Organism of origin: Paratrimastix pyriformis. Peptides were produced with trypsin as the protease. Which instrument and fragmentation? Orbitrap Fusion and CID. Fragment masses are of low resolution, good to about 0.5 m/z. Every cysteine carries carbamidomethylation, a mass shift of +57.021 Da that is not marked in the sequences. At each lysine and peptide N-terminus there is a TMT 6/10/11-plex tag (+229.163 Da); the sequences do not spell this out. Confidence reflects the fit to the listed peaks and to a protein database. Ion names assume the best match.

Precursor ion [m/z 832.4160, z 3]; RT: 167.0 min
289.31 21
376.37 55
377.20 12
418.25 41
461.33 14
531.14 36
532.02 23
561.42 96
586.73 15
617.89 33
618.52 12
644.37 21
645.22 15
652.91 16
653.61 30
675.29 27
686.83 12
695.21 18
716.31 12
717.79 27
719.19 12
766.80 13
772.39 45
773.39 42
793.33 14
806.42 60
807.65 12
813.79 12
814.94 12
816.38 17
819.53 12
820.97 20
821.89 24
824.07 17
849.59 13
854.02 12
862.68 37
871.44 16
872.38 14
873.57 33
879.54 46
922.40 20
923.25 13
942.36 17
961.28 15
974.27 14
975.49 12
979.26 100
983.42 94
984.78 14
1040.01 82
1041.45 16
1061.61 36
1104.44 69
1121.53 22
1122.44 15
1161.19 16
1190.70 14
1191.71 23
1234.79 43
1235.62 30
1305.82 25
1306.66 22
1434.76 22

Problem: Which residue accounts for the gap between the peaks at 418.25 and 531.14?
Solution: Here the gap is 112.89, a match for leucine or isoleucine (L/I) with its residue mass of 113.08.

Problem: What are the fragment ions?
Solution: 289.31 y3, 418.25 y4, 531.14 y5, 561.42 b8++, 644.37 y6, 653.61 b10++, 717.79 b11++, 772.39 y7, 793.33 b5, 862.68 b13++, 871.44 y8, 922.40 b6, 923.25 b6 iso1, 974.27 b15-H2O++, 983.42 b15++, 1040.01 b16++, 1061.61 y9, 1104.44 b17++ or b8-NH3, 1121.53 b8, 1122.44 b8 iso1, 1161.19 b19++, 1190.70 y10, 1234.79 b9, 1235.62 b9 iso1, 1305.82 b10, 1306.66 b10 iso1, 1434.76 b11

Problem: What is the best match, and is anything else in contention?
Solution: GEM[Oxidation]TEEQALAEW[Trp->Kynurenin]VQILEGGR
How sure: 0.90

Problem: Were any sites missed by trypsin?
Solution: None present.

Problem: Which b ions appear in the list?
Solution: b5, b6, b8, b9, b10, b11, b13, b15, b16 and b19.

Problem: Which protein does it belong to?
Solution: Calcyphosin protein (PAPYR_9772, A0ABQ8U7I7), residues 130 to 149.

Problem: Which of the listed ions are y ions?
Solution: y3, y4, y5, y6, y7, y8, y9 and y10.